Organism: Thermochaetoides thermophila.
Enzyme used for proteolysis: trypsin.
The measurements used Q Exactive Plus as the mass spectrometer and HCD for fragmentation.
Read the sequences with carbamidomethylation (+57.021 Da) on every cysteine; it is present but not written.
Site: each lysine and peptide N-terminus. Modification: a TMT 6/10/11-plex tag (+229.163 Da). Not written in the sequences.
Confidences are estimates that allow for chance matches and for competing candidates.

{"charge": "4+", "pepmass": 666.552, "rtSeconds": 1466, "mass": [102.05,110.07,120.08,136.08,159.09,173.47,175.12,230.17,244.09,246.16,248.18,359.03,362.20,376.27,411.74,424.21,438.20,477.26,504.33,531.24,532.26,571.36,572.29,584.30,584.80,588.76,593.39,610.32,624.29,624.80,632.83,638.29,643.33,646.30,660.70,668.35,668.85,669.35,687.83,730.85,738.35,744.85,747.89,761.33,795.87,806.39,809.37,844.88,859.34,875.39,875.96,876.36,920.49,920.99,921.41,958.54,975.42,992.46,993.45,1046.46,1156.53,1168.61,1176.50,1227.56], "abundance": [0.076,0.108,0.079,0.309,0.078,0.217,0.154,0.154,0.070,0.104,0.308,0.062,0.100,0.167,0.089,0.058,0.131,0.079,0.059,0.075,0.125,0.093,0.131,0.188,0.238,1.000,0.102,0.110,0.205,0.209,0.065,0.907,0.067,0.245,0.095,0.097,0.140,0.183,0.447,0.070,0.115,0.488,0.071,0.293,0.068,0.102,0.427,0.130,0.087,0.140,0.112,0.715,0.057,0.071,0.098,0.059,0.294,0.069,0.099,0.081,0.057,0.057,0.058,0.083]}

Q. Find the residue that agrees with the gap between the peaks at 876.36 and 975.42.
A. Observed 99.06, residue mass 99.07, matched to valine (V).

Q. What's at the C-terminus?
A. R = arginine.

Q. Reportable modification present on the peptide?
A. No, none.

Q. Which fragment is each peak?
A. 175.12 (y1) | 532.26 (y4) | 646.30 (y5) | 761.33 (y6) | 876.36 (y7) | 975.42 (y8) | 1046.46 (y9) | 738.35 (b4) | 438.20 (b5 2+) | 531.24 (b6 2+) | 1176.50 (b7) | 588.76 (b7 2+) | 638.29 (b8 2+) | 687.83 (b9 2+) | 744.85 (b10 2+) | 809.37 (b11 2+) | 844.88 (b12 2+) | 859.34 (y7-NH3) | 244.09 (int(NE)) | 102.05 (immonium E) | 110.07 (immonium H) | 136.08 (immonium Y) | 159.09 (immonium W) | 230.17 (cleaved tag)

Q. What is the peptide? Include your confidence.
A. GQCYHWDVVNEAVDDNGNWR (firm)

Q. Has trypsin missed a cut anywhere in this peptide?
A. Count: 0.

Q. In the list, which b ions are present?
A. b4, b5, b6, b7, b8, b9, b10, b11 and b12.